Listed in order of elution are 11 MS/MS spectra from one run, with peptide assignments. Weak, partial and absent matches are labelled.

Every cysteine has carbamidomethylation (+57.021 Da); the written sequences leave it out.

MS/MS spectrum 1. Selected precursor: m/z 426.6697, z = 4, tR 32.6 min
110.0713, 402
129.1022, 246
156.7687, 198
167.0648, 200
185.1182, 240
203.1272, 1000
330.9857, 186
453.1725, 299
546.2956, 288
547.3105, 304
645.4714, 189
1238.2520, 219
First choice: KNFFAEEDEEEDDS
Certainty: 0.50
Precursor neutral mass: 1702.650 Da
Matched peaks: none made

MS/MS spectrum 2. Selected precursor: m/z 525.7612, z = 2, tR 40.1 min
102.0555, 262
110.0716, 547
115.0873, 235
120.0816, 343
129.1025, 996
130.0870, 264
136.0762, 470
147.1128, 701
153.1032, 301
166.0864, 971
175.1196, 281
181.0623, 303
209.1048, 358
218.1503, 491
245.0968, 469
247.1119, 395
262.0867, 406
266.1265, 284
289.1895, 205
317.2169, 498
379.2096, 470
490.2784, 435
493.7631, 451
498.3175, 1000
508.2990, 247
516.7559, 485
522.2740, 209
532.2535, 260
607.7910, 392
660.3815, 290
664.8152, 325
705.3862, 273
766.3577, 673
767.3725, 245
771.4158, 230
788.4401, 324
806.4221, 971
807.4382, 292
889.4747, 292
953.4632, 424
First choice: PM(+15.99)TSLSEAAK
Certainty: 0.90
Mods: oxidation on M2; Chemical formula: C43H75N11O17S; Precursor mass error: +1.5 ppm; Bond coverage: 6 of 9; Precursor neutral mass: 1049.508 Da
Matched peaks: 147.11: y1, 218.15: y2, 289.19: y3, 705.39: y7, 806.42: y8, 953.46: y9, 245.10: b2, 129.10: y1-H2O, 130.09: y1-NH3, 493.76: prec-CH4SO^2, 516.76: prec-H2O^2, 102.06: imm. E

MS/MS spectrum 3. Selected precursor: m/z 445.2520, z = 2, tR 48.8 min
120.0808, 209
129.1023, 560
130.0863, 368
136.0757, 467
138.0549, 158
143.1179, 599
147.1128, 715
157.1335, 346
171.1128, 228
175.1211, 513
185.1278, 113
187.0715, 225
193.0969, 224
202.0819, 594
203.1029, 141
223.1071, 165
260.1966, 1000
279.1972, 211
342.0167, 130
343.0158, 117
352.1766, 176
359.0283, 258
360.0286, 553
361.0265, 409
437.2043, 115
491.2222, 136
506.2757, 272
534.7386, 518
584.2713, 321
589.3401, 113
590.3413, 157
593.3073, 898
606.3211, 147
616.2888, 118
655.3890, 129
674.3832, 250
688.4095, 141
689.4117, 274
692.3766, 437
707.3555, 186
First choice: unassigned
Precursor neutral mass: 888.489 Da

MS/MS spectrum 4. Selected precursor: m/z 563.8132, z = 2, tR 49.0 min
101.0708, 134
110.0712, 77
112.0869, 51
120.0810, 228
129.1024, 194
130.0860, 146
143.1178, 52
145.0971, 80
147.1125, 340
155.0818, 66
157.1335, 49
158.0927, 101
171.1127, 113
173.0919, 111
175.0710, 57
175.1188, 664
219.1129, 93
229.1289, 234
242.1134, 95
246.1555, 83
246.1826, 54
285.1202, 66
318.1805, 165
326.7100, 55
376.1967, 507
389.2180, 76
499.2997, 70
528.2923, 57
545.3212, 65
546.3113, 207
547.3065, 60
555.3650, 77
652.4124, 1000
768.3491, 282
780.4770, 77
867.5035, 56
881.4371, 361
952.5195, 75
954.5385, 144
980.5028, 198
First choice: ATSSQPPLVAR
Certainty: 0.99
Mods: none; Chemical formula: C48H83N15O16; Precursor mass error: -2.1 ppm; Bond coverage: 8 of 10; Protein: Cation-transporting ATPase (RL1869, Q1MI47); Residues: 221-231; Precursor neutral mass: 1125.612 Da
Matched peaks: 175.12: y1, 246.16: y2, 555.37: y5, 652.41: y6, 326.71: y6^2, 780.48: y7, 867.50: y8, 954.54: y9, 528.29: y10^2, 173.09: b2, 158.09: y1-NH3, 229.13: y2-NH3, 155.08: b2-H2O, 242.11: b3-H2O, 145.10: a2, 143.12: int VA-CO, 171.11: int VA, 175.07: int SS, 101.07: imm. Q, 112.09: imm. R-NH3

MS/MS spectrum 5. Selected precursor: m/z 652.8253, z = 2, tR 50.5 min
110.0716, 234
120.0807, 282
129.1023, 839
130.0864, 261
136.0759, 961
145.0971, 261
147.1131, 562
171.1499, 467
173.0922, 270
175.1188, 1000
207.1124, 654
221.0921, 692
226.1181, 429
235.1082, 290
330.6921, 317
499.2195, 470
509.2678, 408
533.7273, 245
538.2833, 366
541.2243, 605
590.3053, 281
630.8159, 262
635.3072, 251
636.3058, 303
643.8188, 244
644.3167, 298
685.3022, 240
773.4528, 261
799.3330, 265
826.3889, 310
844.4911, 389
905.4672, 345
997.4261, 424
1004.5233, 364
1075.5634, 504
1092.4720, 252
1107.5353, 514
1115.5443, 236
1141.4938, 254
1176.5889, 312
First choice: QSALADTDQTVR
Certainty: 0.35
Competing matches: EM(+15.99)PSAVRSFHK (prob. 0.20)
Precursor neutral mass: 1303.636 Da
Matched peaks, taking the likeliest candidate: 175.12: y1, 1176.59: y11, 643.82: prec-H2O^2, 644.32: prec-NH3^2

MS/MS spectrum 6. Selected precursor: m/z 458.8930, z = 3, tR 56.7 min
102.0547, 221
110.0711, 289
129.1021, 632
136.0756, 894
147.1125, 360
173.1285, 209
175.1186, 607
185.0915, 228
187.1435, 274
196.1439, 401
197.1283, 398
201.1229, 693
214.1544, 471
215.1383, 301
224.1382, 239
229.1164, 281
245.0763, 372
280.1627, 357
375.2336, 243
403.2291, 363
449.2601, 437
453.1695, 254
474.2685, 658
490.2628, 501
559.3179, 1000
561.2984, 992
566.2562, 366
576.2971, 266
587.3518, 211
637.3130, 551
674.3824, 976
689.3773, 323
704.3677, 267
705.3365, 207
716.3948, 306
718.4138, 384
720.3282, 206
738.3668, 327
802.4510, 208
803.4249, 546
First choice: HEADLATYAVER
Certainty: 0.95
Mods: none; Chemical formula: C59H91N17O21; Precursor mass error: -0.3 ppm; Bond coverage: 6 of 11; Protein: Cysteine desulfurase (sufS1, Q1MG57); Residues: 311-322; Precursor neutral mass: 1373.657 Da
Matched peaks: 175.12: y1, 403.23: y3, 474.27: y4, 738.37: y6, 453.17: b4, 566.26: b5, 720.33: b7-H2O, 102.05: imm. E, 110.07: imm. H, 136.08: imm. Y
Another precursor seems to contribute: QIIADVTR, 2+, precursor 458.27. Ions: 375.23: y3, 490.26: y4, 561.30: y5, 674.38: y6

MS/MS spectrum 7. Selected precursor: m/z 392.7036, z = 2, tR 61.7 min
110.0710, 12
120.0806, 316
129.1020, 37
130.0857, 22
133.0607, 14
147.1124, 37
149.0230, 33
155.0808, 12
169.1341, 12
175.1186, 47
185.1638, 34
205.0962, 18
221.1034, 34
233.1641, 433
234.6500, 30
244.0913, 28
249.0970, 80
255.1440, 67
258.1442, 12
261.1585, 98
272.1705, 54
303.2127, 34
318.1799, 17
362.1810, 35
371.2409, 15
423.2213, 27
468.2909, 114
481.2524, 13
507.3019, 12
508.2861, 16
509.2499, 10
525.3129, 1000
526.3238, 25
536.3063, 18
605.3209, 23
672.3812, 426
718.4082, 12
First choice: unassigned
Precursor neutral mass: 783.393 Da
Some peaks fit a peptide that may have been co-isolated: IFGPVPR, 2+, precursor 393.24. Ions: 175.12: y1, 261.16: b2, 272.17: y2, 318.18: b3, 371.24: y3, 468.29: y4, 525.31: y5, 672.38: y6

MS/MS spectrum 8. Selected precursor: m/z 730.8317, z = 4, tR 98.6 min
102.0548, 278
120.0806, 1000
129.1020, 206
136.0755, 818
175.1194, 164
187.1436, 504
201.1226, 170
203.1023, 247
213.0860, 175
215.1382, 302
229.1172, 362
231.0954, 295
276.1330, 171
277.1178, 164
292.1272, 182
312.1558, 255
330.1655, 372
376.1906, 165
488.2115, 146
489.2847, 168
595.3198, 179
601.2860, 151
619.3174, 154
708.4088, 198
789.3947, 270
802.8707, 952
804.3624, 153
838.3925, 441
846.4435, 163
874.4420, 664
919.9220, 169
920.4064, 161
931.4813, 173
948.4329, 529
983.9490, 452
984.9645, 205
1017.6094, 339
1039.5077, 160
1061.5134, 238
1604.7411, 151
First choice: no peptide assigned
Precursor neutral mass: 2919.298 Da

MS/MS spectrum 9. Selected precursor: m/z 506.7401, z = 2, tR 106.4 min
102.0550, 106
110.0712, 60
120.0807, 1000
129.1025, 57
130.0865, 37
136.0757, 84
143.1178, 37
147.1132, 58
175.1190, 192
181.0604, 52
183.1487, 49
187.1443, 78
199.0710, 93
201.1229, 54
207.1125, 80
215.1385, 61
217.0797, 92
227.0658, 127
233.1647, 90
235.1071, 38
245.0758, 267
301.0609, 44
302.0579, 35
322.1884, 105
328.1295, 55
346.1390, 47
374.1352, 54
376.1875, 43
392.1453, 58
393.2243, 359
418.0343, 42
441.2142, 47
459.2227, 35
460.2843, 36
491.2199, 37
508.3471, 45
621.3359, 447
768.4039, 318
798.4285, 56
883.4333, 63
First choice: EDFLDAFR
Certainty: 0.95
Mods: none; Chemical formula: C46H65N11O15; Precursor mass error: -0.5 ppm; Bond coverage: 6 of 7; Precursor neutral mass: 1011.466 Da
Matched peaks: 175.12: y1, 322.19: y2, 393.22: y3, 621.34: y5, 768.40: y6, 883.43: y7, 245.08: b2, 392.15: b3, 491.22: y4-NH3, 227.07: b2-H2O, 374.14: b3-H2O, 102.06: a1, 217.08: a2, 376.19: int DFL, 120.08: imm. F

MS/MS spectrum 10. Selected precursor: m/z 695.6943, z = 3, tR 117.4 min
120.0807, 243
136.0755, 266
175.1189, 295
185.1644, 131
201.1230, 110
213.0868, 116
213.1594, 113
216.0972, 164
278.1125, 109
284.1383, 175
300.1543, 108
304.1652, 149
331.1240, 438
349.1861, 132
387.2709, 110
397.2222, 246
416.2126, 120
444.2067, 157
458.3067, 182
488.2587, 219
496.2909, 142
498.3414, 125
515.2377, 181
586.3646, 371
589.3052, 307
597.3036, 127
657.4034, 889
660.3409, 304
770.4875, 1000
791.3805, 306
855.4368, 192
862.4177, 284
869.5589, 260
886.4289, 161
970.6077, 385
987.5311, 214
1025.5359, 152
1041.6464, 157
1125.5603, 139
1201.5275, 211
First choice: YGGVLEALDAAGLSEDLVHR
Certainty: 0.60
Precursor neutral mass: 2084.061 Da
Matched peaks: 175.12: y1, 855.44: y7, 1025.54: y9, 278.11: b3, 136.08: imm. Y

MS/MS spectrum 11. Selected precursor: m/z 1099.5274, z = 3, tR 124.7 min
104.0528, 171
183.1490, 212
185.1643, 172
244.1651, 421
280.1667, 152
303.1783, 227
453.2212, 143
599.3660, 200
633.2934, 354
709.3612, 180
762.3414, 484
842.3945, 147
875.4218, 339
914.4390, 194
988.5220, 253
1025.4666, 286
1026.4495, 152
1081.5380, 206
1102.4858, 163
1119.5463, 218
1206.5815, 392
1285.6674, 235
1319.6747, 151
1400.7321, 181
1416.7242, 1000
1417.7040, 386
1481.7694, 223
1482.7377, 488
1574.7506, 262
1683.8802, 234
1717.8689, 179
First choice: VLSGVMLDADGETMTTTGTPISMLIENTDQR
Certainty: 0.90
Mods: none; Chemical formula: C136H230N36O52S3; Precursor mass error: -0.6 ppm; Bond coverage: 9 of 30; Precursor neutral mass: 3295.560 Da
Matched peaks: 303.18: y2, 633.29: y5, 762.34: y6, 875.42: y7, 988.52: y8, 1119.55: y9, 1206.58: y10, 1319.67: y11, 1416.72: y12, 185.16: a2, 104.05: imm. M

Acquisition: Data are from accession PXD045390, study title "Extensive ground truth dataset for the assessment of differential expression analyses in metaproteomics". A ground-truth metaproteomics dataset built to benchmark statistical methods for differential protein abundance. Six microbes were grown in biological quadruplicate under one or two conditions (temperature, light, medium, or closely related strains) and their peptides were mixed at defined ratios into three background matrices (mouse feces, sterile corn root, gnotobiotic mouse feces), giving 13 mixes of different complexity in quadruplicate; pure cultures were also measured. Digest: trypsin. Measured on Orbitrap Exploris 480 (HCD).